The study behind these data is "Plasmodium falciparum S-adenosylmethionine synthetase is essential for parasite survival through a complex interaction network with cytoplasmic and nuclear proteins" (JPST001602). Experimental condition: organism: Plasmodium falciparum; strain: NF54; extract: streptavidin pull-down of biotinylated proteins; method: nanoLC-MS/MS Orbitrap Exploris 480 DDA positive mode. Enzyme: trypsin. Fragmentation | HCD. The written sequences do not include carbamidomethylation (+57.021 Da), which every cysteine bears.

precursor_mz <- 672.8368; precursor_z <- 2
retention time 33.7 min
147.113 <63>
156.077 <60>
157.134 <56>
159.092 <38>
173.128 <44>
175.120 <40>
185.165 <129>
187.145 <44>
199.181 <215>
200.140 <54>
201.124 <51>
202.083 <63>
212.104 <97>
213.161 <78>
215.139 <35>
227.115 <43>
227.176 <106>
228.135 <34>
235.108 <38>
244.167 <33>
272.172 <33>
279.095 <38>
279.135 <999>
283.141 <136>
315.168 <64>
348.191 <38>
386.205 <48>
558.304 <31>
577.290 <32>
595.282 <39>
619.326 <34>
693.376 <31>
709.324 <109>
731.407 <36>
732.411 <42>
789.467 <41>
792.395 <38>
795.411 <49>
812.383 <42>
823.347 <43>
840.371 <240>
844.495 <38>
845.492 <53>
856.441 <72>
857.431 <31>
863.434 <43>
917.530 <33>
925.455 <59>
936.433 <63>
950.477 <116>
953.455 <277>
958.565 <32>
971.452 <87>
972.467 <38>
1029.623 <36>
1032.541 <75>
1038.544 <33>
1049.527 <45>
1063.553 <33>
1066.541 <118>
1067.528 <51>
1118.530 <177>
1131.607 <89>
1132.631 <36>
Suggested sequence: NLETHNMLIPY
Estimated probability: 99%
Lower-ranked matches: none close
Mods: none; Elemental formula: C60H93N15O18S; Mass error: +3.5 ppm; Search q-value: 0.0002; Neutral mass: 1343.659 Da
Explained peaks: 279.135 y2; 228.135 b2; 595.282 b5; 709.324 b6; 840.371 b7; 953.455 b8; 1066.541 b9; 823.347 b7-NH3; 936.433 b8-NH3; 200.140 a2; 925.455 a8; 1038.544 a9; 199.181 internal LI-CO; 227.176 internal LI